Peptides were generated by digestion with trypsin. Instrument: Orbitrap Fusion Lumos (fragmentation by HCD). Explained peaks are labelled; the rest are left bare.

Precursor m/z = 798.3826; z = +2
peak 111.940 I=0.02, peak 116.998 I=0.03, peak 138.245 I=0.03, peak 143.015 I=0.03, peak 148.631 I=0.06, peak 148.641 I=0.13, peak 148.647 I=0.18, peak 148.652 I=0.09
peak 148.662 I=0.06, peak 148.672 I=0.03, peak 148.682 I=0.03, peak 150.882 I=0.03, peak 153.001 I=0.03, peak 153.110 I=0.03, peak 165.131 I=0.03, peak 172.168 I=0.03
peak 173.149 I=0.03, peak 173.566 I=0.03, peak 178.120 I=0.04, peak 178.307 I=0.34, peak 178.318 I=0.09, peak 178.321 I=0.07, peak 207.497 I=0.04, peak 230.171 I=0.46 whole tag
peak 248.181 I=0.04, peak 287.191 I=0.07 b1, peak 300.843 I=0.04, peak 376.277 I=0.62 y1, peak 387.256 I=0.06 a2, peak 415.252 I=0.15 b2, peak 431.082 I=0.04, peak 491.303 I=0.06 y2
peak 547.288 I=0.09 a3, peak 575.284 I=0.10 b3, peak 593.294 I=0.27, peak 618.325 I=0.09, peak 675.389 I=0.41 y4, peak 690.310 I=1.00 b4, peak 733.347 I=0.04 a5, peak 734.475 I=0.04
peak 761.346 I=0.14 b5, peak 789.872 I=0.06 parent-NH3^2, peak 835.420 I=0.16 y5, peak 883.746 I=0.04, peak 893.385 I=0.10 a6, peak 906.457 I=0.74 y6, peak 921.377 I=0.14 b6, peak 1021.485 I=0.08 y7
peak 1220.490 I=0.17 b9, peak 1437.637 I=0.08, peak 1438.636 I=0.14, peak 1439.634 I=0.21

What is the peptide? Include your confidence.
(+229.16)-GQC(+57.02)N(+0.98)AC(+57.02)PSDK(+229.16)
Confidence in the match: 99%

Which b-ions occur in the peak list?
b1, b2, b3, b4, b5, b6 and b9.

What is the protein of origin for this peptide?
EP1-like glycoprotein 3 (At1g78850, Q9ZVA4), residues 330 to 339.

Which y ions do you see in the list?
y1, y2, y4, y5, y6 and y7.

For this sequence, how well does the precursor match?
m/z calculated: 798.3815. Resulting error: +1.3 ppm.